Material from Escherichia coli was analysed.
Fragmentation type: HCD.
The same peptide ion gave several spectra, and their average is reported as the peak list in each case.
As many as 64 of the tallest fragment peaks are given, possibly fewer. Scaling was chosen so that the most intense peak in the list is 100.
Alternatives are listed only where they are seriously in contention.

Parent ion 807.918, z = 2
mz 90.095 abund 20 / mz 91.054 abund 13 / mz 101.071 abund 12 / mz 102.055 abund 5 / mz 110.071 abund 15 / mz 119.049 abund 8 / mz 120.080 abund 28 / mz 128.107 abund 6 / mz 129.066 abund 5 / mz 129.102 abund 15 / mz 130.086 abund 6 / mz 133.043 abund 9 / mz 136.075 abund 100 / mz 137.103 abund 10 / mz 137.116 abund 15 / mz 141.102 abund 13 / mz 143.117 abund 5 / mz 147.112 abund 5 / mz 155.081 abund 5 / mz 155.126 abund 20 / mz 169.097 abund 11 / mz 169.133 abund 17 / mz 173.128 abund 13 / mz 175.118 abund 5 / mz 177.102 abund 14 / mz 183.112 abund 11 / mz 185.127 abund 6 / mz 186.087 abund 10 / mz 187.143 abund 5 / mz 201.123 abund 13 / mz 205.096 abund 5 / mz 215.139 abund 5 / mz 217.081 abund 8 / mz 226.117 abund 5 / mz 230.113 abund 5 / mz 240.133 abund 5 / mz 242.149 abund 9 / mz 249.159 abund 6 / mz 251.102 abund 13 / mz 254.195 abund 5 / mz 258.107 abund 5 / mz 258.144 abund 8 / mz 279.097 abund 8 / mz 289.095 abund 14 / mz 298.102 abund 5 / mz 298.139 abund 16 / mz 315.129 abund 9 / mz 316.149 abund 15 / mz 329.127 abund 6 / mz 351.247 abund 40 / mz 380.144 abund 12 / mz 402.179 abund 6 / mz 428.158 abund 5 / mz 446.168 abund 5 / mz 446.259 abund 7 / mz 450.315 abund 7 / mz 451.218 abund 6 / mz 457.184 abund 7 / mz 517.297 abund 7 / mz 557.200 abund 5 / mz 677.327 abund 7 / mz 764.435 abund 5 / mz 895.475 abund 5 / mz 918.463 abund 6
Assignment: VTDYLQMGQEVPVK[Label:13C(6)15N(2)]
Estimated confidence: very strong
Formula: C65[13C]6H115N15[15N]2O23S
Calculated monoisotopic mass: 1613.8214 Da
Intensity explained: 44%
Protein: Polyribonucleotide nucleotidyltransferase (pnp, P05055)
Protein positions: 662-675
Organism: Escherichia coli
Residues the ladder does not order: V1-T2, Y4-Q6, G8-E10
Fragment matches:
mz 90.095 abund 20 [unknown] / mz 91.054 abund 13 [unknown] / mz 101.071 abund 12 [immonium Q] / mz 102.055 abund 5 [immonium E] / mz 110.071 abund 15 [unknown] / mz 119.049 abund 8 [unknown] / mz 120.080 abund 28 [unknown] / mz 128.107 abund 6 [unknown] / mz 129.066 abund 5 [unknown] / mz 129.102 abund 15 [unknown] / mz 130.086 abund 6 [unknown] / mz 133.043 abund 9 [unknown] / mz 136.075 abund 100 [immonium Y] / mz 137.103 abund 10 [unknown] / mz 137.116 abund 15 [y1-H2O] / mz 141.102 abund 13 [unknown] / mz 143.117 abund 5 [unknown] / mz 147.112 abund 5 [unknown] / mz 155.081 abund 5 [unknown] / mz 155.126 abund 20 [y1] / mz 169.097 abund 11 [unknown] / mz 169.133 abund 17 [unknown] / mz 173.128 abund 13 [a2] / mz 175.118 abund 5 [unknown] / mz 177.102 abund 14 [unknown] / mz 183.112 abund 11 [b2-H2O] / mz 185.127 abund 6 [unknown] / mz 186.087 abund 10 [unknown] / mz 187.143 abund 5 [unknown] / mz 201.123 abund 13 [b2] / mz 205.096 abund 5 [unknown] / mz 215.139 abund 5 [unknown] / mz 217.081 abund 8 [unknown] / mz 226.117 abund 5 [unknown] / mz 230.113 abund 5 [unknown] / mz 240.133 abund 5 [unknown] / mz 242.149 abund 9 [unknown] / mz 249.159 abund 6 [unknown] / mz 251.102 abund 13 [unknown] / mz 254.195 abund 5 [y2] / mz 258.107 abund 5 [unknown] / mz 258.144 abund 8 [unknown] / mz 279.097 abund 8 [unknown] / mz 289.095 abund 14 [unknown] / mz 298.102 abund 5 [unknown] / mz 298.139 abund 16 [b3-H2O] / mz 315.129 abund 9 [internal-GQE] / mz 316.149 abund 15 [b3] / mz 329.127 abund 6 [unknown] / mz 351.247 abund 40 [y3] / mz 380.144 abund 12 [internal-TDY] / mz 402.179 abund 6 [unknown] / mz 428.158 abund 5 [unknown] / mz 446.168 abund 5 [internal-MGQE] / mz 446.259 abund 7 [unknown] / mz 450.315 abund 7 [y4] / mz 451.218 abund 6 [unknown] / mz 457.184 abund 7 [unknown] / mz 517.297 abund 7 [unknown] / mz 557.200 abund 5 [unknown] / mz 677.327 abund 7 [unknown] / mz 764.435 abund 5 [y7] / mz 895.475 abund 5 [y8] / mz 918.463 abund 6 [unknown]